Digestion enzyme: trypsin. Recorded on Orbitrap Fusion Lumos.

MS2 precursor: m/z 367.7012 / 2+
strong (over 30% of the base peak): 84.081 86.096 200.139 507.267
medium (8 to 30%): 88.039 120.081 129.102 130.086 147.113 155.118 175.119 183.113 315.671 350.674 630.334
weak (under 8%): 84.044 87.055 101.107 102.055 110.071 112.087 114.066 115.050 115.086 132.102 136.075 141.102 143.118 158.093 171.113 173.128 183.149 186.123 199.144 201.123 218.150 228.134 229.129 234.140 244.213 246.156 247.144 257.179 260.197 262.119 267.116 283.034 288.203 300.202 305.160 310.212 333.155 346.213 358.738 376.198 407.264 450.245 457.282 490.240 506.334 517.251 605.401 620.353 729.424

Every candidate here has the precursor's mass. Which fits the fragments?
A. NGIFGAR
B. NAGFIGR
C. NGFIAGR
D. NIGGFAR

NIGGFAR (D). Per candidate, the matched b and y ions number 4 for A, 2 for B, 2 for C and 6 for D.

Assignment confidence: 0.99
Fragment assignments:
m/z 86.10: immonium L/I
m/z 87.06: a_1
m/z 112.09: immonium R-NH3
m/z 115.05: int(GG)
m/z 120.08: immonium F
m/z 143.12: int(IG-CO)
m/z 158.09: y_1-NH3
m/z 171.11: int(IG)
m/z 175.12: y_1
m/z 200.14: a_2
m/z 228.13: b_2
m/z 229.13: y_2-NH3
m/z 246.16: y_2
m/z 262.12: int(GGF)
m/z 333.16: int(GGFA)
m/z 376.20: y_3-NH3
m/z 450.25: y_4
m/z 490.24: y_5-NH3
m/z 507.27: y_5
m/z 620.35: y_6